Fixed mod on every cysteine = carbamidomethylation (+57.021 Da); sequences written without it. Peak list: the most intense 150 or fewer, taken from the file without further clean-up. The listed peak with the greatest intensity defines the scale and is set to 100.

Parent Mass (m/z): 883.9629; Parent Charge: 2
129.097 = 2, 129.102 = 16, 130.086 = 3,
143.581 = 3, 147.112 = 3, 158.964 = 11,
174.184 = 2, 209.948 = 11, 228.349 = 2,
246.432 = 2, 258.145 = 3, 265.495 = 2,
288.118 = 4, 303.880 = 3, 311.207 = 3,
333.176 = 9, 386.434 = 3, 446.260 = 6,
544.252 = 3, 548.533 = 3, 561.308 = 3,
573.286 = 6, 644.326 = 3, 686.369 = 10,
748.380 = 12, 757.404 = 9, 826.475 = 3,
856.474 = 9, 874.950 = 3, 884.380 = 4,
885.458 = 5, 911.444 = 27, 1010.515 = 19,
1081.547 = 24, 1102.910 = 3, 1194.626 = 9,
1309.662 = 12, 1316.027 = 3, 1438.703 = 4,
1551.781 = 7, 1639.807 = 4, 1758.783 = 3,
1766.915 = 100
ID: KSLEDLAVYSTNLGEK [0.99]
Modified residues: none
Formula: C77H127N19O28
Calculated monoisotopic mass: 1765.9098 Da
Precursor error: +0.8 ppm
Cleavages seen: 11 of 15
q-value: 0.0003
Source protein: A-type ATP synthase subunit I (atpI, A0A060HN12)
Protein positions: 179-194
Peak assignments:
- 129.102: y1-18
- 130.086: y1-17
- 147.112: y1
- 258.145: y2-18
- 311.207: b3-18
- 333.176: y3
- 446.260: y4
- 573.286: b5
- 644.326: y6-17
- 686.369: b6
- 748.380: y7
- 757.404: b7
- 856.474: b8
- 874.950: prec-18^2+
- 911.444: y8
- 1010.515: y9
- 1081.547: y10
- 1194.626: y11
- 1309.662: y12
- 1438.703: y13
- 1551.781: y14
- 1766.915: prec

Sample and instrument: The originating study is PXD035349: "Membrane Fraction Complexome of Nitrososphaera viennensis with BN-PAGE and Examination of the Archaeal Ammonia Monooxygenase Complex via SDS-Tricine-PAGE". Organism of origin: Nitrososphaera viennensis EN76. Sample details: strain: EN76; material: membrane fraction; medium: freshwater medium with ammonium chloride and pyruvate; setting: continuous bioreactor culture; extract: n-dodecyl-beta-D-maltoside solubilised membrane proteins, gel bands. The peptides result from digestion with trypsin. Instrument: Q Exactive HF. The peak lists were processed by MaxQuant, which moves fragments of known charge to their 1+ m/z.